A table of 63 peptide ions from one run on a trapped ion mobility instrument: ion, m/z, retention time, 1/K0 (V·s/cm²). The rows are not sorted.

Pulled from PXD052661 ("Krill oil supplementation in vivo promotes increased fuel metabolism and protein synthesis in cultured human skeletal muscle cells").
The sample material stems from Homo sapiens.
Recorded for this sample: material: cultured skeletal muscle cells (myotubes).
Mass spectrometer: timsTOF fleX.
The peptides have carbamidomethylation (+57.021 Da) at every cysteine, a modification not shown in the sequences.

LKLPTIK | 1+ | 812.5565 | 11.3 min | 1.182
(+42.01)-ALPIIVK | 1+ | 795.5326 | 42.8 min | 1.167
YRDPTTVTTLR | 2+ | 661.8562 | 15.0 min | 0.874
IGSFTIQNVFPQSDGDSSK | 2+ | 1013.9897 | 38.9 min | 1.055
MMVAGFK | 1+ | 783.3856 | 19.4 min | 1.174
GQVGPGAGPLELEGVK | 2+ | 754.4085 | 28.6 min | 0.934
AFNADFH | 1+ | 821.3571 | 16.6 min | 1.183
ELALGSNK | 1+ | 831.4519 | 11.3 min | 1.198
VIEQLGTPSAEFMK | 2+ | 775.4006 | 30.5 min | 0.943
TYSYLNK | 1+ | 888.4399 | 11.6 min | 1.253
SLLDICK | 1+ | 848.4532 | 24.2 min | 1.223
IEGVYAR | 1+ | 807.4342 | 10.9 min | 1.189
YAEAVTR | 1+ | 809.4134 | 8.1 min | 1.195
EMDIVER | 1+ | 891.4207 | 15.8 min | 1.241
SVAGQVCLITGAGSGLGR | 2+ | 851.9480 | 31.1 min | 0.965
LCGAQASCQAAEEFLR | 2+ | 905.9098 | 29.5 min | 0.993
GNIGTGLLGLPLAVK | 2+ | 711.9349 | 47.5 min | 0.903
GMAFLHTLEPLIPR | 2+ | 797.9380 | 43.9 min | 0.976
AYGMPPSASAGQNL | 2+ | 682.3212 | 26.6 min | 0.882
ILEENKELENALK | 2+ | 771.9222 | 23.1 min | 0.992
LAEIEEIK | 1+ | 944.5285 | 19.5 min | 1.271
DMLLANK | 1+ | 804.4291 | 17.2 min | 1.193
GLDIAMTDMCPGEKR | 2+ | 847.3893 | 26.1 min | 1.017
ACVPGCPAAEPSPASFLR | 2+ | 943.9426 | 32.6 min | 1.019
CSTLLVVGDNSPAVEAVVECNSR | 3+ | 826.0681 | 39.5 min | 0.964
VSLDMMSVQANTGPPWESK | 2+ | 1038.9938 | 39.4 min | 1.063
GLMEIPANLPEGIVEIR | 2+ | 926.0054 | 51.7 min | 1.016
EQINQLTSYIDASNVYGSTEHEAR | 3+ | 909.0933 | 33.7 min | 1.005
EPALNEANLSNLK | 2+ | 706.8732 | 25.3 min | 0.899
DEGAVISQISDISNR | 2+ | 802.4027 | 32.7 min | 0.952
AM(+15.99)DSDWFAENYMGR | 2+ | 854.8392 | 33.0 min | 0.959
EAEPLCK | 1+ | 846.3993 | 17.7 min | 1.224
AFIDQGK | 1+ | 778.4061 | 11.1 min | 1.153
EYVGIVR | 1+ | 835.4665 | 16.7 min | 1.211
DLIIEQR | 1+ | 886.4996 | 19.8 min | 1.244
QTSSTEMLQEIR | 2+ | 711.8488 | 22.9 min | 0.905
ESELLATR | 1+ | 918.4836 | 14.2 min | 1.274
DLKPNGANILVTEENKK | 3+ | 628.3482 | 19.5 min | 0.857
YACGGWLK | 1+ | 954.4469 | 18.8 min | 1.269
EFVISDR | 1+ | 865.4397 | 17.8 min | 1.223
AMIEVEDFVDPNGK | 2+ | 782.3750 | 37.9 min | 0.942
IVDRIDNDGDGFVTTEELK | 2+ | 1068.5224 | 27.5 min | 1.135
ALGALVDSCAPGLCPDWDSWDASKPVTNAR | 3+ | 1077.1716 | 42.7 min | 0.985
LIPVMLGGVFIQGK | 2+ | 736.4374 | 50.2 min | 0.920
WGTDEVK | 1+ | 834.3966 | 11.9 min | 1.196
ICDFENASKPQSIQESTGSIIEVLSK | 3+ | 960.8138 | 41.9 min | 0.942
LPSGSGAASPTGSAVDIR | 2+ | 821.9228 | 20.3 min | 0.960
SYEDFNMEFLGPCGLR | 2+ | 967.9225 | 45.3 min | 1.028
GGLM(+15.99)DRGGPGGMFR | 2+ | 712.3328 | 19.4 min | 0.877
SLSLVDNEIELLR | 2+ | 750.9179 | 44.6 min | 0.911
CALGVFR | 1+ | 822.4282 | 21.2 min | 1.198
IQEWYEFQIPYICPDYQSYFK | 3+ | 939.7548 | 41.4 min | 0.925
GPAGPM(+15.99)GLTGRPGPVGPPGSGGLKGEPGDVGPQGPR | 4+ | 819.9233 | 26.6 min | 0.927
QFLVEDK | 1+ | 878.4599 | 16.6 min | 1.238
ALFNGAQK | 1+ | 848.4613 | 12.1 min | 1.219
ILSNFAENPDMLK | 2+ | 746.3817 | 31.2 min | 0.945
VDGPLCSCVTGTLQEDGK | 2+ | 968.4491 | 24.9 min | 1.018
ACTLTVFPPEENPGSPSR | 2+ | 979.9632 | 29.6 min | 1.037
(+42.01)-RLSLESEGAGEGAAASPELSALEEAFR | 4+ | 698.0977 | 52.1 min | 0.858
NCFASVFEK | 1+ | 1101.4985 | 25.4 min | 1.273
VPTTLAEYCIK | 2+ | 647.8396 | 25.6 min | 0.884
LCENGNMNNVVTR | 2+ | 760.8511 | 15.1 min | 0.914
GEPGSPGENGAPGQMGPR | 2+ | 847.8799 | 12.9 min | 0.926